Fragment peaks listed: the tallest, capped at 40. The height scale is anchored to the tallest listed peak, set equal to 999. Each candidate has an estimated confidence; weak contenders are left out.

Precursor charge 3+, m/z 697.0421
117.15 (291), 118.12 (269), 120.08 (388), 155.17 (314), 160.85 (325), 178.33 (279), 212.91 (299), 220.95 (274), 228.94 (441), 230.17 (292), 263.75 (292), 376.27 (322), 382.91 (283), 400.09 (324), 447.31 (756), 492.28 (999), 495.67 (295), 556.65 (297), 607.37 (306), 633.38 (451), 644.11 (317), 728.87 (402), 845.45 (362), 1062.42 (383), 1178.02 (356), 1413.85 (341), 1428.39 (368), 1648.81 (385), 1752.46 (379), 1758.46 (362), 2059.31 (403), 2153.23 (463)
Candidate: [+229.1629]-GTVRPAGDFNPDADAK[+229.1629]
Match probability: 90%
Molecular formula: C85[13C]8H147N23[15N]2O29; Precursor error: +1.9 ppm; Cleavages seen: 5 of 15; Protein match: Annexin (ANXA6, G1SNS9); Species: Oryctolagus cuniculus; Stretches of unproven order: G1-D8, F9-N10, P11-D12, A13-D14
Matched peaks: imm(F) 120.08, cleaved tag 230.17, y1 376.27, y2 447.31, b8²⁺ 492.28, y4 633.38, b12²⁺ 728.87, y6 845.45

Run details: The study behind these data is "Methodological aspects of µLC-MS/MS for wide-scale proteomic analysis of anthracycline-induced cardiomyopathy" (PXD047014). The sample derives from Oryctolagus cuniculus. The sample: strain: New Zealand White; material: left ventricular myocardium; tmt channels: daunorubicin-treated and saline control, 3 animals each. Proteins were cut into peptides with trypsin. Tandem mass spectra were obtained on Q Exactive by means of HCD fragmentation.